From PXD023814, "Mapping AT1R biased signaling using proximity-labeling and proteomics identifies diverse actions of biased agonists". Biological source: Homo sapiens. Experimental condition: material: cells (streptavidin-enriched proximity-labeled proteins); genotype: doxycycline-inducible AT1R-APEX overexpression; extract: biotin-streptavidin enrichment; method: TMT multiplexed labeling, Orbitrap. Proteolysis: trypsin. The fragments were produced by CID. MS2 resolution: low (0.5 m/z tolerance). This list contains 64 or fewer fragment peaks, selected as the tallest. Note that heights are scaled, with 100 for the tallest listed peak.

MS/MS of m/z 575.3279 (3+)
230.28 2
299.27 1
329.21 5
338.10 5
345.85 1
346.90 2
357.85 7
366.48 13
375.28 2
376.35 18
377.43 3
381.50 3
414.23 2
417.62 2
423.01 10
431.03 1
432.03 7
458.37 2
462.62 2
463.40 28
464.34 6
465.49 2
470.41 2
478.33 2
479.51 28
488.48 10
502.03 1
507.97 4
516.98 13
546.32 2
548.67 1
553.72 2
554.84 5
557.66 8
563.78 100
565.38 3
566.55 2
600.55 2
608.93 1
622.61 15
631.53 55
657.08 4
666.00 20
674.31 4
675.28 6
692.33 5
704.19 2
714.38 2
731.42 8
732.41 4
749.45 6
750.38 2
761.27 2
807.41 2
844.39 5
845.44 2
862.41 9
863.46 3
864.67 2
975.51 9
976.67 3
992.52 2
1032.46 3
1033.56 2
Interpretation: [TMT6plex]-TFPEGTLGQTSK[TMT6plex]
Probability correct: 99%
Formula: C71[13C]8H128N16[15N]2O24 | Theoretical neutral mass: 1722.9558 Da | Error: +3.5 ppm | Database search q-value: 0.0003 | From protein: GRB2-associated-binding protein 1 (GAB1, Q13480) | Organism: Homo sapiens | Neutral mass: 1722.962 Da | Stretches of unproven order: T1-F2, P3-E4, G5-L7, Q9-T10
Annotation: y1 at 376.35, y2 at 463.40, y4 at 692.33, y4 2+ at 346.90, y5 at 749.45, y5 2+ at 375.28, b2 at 478.33, b4 at 704.19, b7 at 975.51, b7 2+ at 488.48, b8 at 1032.46, b8 2+ at 516.98, b10 2+ at 631.53, y4-H2O at 674.31, y5-H2O at 731.42, b7-H2O 2+ at 479.51, b10-H2O 2+ at 622.61, b11-H2O 2+ at 666.00, y6-H2O 2+ or b6-H2O 2+ at 423.01, b6 or y6 at 862.41, y1 isotope at 377.43, y2 isotope at 464.34, y5 isotope at 750.38, b7 isotope at 976.67, b8 isotope at 1033.56